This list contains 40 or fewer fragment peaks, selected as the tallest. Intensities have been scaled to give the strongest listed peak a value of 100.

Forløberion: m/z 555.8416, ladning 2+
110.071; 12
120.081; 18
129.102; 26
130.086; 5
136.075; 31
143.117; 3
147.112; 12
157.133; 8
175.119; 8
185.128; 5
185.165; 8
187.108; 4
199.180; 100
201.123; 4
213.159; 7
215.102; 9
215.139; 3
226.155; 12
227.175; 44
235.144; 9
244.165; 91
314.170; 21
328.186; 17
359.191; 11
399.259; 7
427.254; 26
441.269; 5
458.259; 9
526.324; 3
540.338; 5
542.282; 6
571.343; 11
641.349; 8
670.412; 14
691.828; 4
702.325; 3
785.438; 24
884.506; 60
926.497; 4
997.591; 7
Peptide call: IIVDVLVDPK - secure, 99%
Modified residues: none; Chemical formula: C52H91N11O15; Monoisotopic mass: 1109.6696 Da; Bond coverage: 9 of 9; Neutral mass: 1109.669 Da
Peak identities: 129.102: y1-H2O, 130.086: y1-NH3, 147.112: y1, 185.165: internal-IV-CO, 187.108: internal-VD-CO, 199.180: a2, 213.159: internal-IV, 215.102: internal-VD, 226.155: y2-H2O, 227.175: b2, 244.165: y2, 314.170: internal-VDV, 328.186: internal-IVD, 359.191: y3, 427.254: internal-IVDV, 441.269: b4, 458.259: y4, 540.338: b5, 571.343: y5, 670.412: y6, 785.438: y7, 884.506: y8, 997.591: y9

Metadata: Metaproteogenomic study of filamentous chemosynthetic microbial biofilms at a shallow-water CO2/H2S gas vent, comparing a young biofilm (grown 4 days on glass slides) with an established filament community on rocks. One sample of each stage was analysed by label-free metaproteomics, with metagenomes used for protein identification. Conditions of this sample: organism: microbial mat metagenome (Epsilon- and Gammaproteobacteria); material: filamentous microbial biofilm; setting: shallow-water marine gas vent, about 3 m depth; extract: total protein, Laemmli buffer and urea, in-gel trypsin digest; method: label-free nanoLC-MS/MS, C18, Q Exactive HF, data-dependent acquisition. The digestion used trypsin.